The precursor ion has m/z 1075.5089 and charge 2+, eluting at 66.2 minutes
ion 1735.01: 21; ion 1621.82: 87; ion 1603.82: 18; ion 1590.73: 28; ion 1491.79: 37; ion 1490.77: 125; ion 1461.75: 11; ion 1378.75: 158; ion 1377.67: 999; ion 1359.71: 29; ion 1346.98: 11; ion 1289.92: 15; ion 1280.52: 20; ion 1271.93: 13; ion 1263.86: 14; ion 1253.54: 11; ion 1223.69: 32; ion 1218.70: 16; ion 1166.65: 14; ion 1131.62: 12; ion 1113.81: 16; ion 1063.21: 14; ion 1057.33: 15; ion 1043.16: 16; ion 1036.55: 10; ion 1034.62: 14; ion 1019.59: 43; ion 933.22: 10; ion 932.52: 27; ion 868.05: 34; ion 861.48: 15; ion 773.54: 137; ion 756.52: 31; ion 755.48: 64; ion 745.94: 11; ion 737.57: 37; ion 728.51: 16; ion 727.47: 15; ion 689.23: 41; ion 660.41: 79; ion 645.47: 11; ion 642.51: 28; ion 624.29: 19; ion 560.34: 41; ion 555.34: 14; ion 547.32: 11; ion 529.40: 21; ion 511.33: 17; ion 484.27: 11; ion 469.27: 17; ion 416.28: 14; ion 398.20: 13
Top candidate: SSQIIMLPGGFSAGDEPDGSGK
Probability: 99%
Competing matches: none close
Modifications: none
Elemental formula: C91H144N24O34S
Error: +1.6 ppm
Explained intensity: 80%
Bond coverage: 10 of 21
Order taken from the database: S1-I4, P8-G9, G10-F11, G14-D15, P17-K22
Ions assigned:
ion 1735.01: 21 <y18>; ion 1621.82: 87 <y17>; ion 1603.82: 18 <?>; ion 1590.73: 28 <b16>; ion 1491.79: 37 <y16 M+1>; ion 1490.77: 125 <y16>; ion 1461.75: 11 <b15>; ion 1378.75: 158 <y15 M+1>; ion 1377.67: 999 <y15>; ion 1359.71: 29 <y15-H2O>; ion 1346.98: 11 <?>; ion 1289.92: 15 <?>; ion 1280.52: 20 <?>; ion 1271.93: 13 <?>; ion 1263.86: 14 <?>; ion 1253.54: 11 <?>; ion 1223.69: 32 <y13>; ion 1218.70: 16 <b12>; ion 1166.65: 14 <?>; ion 1131.62: 12 <?>; ion 1113.81: 16 <?>; ion 1063.21: 14 <?>; ion 1057.33: 15 <?>; ion 1043.16: 16 <?>; ion 1036.55: 10 <?>; ion 1034.62: 14 <?>; ion 1019.59: 43 <y11>; ion 933.22: 10 <?>; ion 932.52: 27 <y10>; ion 868.05: 34 <y18++>; ion 861.48: 15 <y9>; ion 773.54: 137 <b7>; ion 756.52: 31 <?>; ion 755.48: 64 <b7-H2O>; ion 745.94: 11 <?>; ion 737.57: 37 <?>; ion 728.51: 16 <?>; ion 727.47: 15 <?>; ion 689.23: 41 <?>; ion 660.41: 79 <b6>; ion 645.47: 11 <?>; ion 642.51: 28 <b6-H2O>; ion 624.29: 19 <?>; ion 560.34: 41 <y6>; ion 555.34: 14 <?>; ion 547.32: 11 <?>; ion 529.40: 21 <b5>; ion 511.33: 17 <?>; ion 484.27: 11 <?>; ion 469.27: 17 <?>; ion 416.28: 14 <?>; ion 398.20: 13 <?>

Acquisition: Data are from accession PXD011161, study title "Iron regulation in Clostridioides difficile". Source organism: Clostridioides difficile 050-P50-2011. Sample conditions: material: cells (cytoplasmic proteome); genotype: wild type; treatment: low iron; dose: 0.2 µM iron; time: exponential growth phase; medium: Clostridium difficile minimal medium (CDMM). For digestion, trypsin was used. Spectra were acquired by CID fragmentation; the instrument was LTQ Orbitrap Elite. Fragment masses are of low resolution, good to about 0.5 m/z.